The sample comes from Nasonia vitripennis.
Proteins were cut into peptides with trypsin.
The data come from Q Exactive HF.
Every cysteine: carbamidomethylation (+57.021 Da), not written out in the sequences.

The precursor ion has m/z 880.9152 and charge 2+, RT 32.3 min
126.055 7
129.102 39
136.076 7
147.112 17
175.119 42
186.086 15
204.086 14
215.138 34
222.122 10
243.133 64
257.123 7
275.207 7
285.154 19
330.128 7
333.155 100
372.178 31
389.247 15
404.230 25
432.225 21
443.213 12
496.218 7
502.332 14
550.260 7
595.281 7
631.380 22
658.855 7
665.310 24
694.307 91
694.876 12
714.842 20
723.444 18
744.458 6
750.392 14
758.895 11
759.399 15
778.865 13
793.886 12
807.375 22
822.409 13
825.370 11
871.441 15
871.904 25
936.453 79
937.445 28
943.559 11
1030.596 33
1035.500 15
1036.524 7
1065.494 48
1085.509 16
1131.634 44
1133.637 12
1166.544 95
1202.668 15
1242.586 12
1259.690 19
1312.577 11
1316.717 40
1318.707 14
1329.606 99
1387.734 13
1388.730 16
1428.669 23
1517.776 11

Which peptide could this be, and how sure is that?
FGQVYTEGGKPSGYDR
Chance of being right: 0.99
Also possible: none close

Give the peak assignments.
175.119 y1, 694.307 y6, 822.409 y7, 936.453 y9, 1065.494 y10, 1166.544 y11, 1329.606 y12, 665.310 y12++, 1428.669 y13, 714.842 y13++, 778.865 y14++, 807.375 y15++, 333.155 b3, 432.225 b4, 595.281 b5, 825.370 b7, 1312.577 y12-NH3, 404.230 a4, 871.904 prec-H2O++, 186.086 int(GQ), 285.154 int(GQV), 136.076 Imm-Y
Likely also present: LEEAGGATSAQIELNKK/2 at m/z 879.97, with 147.112 y1, 243.133 b2, 275.207 y2, 372.178 b3, 389.247 y3, 443.213 b4, 502.332 y4, 631.380 y5, 744.458 y6, 943.559 y8, 1131.634 y10, 1202.668 y11, 1259.690 y12, 1316.717 y13